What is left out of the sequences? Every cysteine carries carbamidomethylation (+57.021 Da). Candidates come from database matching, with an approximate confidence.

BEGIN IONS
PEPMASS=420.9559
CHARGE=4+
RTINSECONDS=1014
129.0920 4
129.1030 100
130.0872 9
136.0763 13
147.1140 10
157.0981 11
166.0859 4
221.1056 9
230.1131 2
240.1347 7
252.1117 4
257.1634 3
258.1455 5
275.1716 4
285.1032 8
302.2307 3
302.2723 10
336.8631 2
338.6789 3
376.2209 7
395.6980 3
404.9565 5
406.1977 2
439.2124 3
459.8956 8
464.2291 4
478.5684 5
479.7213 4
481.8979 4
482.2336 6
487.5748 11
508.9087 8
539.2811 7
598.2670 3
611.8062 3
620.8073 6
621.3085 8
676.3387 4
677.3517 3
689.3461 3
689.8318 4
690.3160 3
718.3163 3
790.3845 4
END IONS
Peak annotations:
147.1140	y1
275.1716	y2
376.2209	y3
539.2811	y4
676.3387	y5
338.6789	y5^2
790.3845	y6
395.6980	y6^2
464.2291	y7^2
620.8073	y10^2
689.3461	y11^2
459.8956	y11^3
508.9087	y12^3
157.0981	b2
130.0872	y1-NH3
257.1634	y2-H2O
258.1455	y2-NH3
611.8062	y10-H2O^2
240.1347	b3-CH4SO
129.1030	a2
404.9565	p-CH4SO^4
230.1131	int TQ
252.1117	int HN
285.1032	int M(+15.99)H
136.0763	immonium Y
621.3085	y10^2 isotope
Candidate peptides:
1. GVM(+15.99)HEALHNHYTQK, firm, 99%
Error: +6.3 ppm; Matched intensity: 75%; Cleavages seen: 10 of 13; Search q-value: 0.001; Residues whose order the peaks leave open: G1-V2, E5-L7

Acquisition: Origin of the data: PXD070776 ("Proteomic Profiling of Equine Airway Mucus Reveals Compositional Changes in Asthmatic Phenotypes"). Material from Equus caballus was analysed. Sample conditions: material: airway mucus from bronchoalveolar lavage fluid; extract: Alcian Blue precipitated mucus pellet, FASP tryptic digest. The sample was digested using trypsin. Instrument used: Q Exactive HF. Fragmentation used: HCD.